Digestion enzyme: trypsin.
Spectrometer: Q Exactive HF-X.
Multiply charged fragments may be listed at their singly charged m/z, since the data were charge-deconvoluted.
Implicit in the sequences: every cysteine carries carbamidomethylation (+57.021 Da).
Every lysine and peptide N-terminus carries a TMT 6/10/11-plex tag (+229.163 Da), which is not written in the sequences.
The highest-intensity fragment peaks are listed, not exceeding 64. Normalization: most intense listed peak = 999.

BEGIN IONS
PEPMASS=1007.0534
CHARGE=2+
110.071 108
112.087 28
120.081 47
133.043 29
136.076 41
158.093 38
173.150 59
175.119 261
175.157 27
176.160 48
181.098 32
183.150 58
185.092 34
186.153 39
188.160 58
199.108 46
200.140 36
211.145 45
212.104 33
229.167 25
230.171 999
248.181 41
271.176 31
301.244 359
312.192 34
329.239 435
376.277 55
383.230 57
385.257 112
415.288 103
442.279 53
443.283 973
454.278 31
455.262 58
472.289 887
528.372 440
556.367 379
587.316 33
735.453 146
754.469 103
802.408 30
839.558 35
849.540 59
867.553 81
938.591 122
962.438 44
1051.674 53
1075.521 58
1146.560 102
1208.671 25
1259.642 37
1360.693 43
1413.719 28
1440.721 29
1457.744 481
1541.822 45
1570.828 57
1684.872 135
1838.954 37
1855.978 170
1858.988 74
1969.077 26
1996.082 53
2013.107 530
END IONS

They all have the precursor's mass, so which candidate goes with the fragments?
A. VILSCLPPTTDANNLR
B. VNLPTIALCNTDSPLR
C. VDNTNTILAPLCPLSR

VNLPTIALCNTDSPLR, choice B.

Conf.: very strong, 99%
Marked peaks:
m/z 112.087: imm R-17
m/z 133.043: imm C(cam)
m/z 158.093: y1-17
m/z 175.119: y1
m/z 181.098: int(PT-18)
m/z 183.150: int(LP-28)
m/z 185.092: int(SP)
m/z 199.108: int(PT)
m/z 211.145: int(LP)
m/z 230.171: tag ion
m/z 271.176: y2-17
m/z 301.244: a1
m/z 312.192: int(LPT)
m/z 329.239: b1
m/z 383.230: int(PTIA)
m/z 385.257: y3
m/z 415.288: a2
m/z 443.283: b2
m/z 454.278: y4-18
m/z 455.262: y4-17
m/z 472.289: y4
m/z 528.372: a3
m/z 556.367: b3
m/z 587.316: y5
m/z 754.469: b5
m/z 802.408: y7
m/z 839.558: a6
m/z 849.540: b6-18
m/z 867.553: b6
m/z 938.591: b7
m/z 962.438: y8
m/z 1051.674: b8
m/z 1075.521: y9
m/z 1146.560: y10
m/z 1259.642: y11
m/z 1360.693: y12
m/z 1440.721: y13-17
m/z 1457.744: y13
m/z 1541.822: b12
m/z 1570.828: y14
m/z 1684.872: y15
m/z 2013.107: p